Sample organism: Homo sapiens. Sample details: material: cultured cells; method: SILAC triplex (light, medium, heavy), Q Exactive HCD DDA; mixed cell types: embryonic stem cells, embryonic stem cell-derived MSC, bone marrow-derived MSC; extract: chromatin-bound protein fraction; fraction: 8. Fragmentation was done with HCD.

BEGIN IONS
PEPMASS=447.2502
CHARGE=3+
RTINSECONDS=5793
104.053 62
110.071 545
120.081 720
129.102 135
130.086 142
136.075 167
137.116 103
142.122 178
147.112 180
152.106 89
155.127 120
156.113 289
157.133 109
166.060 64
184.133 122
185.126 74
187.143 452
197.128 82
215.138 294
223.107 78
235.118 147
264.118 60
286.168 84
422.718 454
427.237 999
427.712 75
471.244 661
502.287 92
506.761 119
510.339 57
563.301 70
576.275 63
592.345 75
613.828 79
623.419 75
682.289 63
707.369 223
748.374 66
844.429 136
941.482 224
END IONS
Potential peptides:
#1 LTLAPHDFANIK, probability 0.99
PTMs: none
Molecular formula: C62H98N16O17
Calculated monoisotopic mass: 1338.7296 Da
Bonds covered: 8 of 11
Organism: Homo sapiens
Neutral mass: 1338.729 Da
Residues the ladder does not order: F8-I11
Marked peaks:
147.11 → y1
592.35 → y5
707.37 → y6
844.43 → y7
422.72 → y7²⁺
941.48 → y8
471.24 → y8²⁺
506.76 → y9²⁺
563.30 → y10²⁺
613.83 → y11²⁺
215.14 → b2
129.10 → y1-H2O
130.09 → y1-NH3
197.13 → b2-H2O
187.14 → a2
157.13 → int. LA-CO
185.13 → int. LA
235.12 → int. PH
682.29 → int. PHDFAN
110.07 → imm(H)
120.08 → imm(F)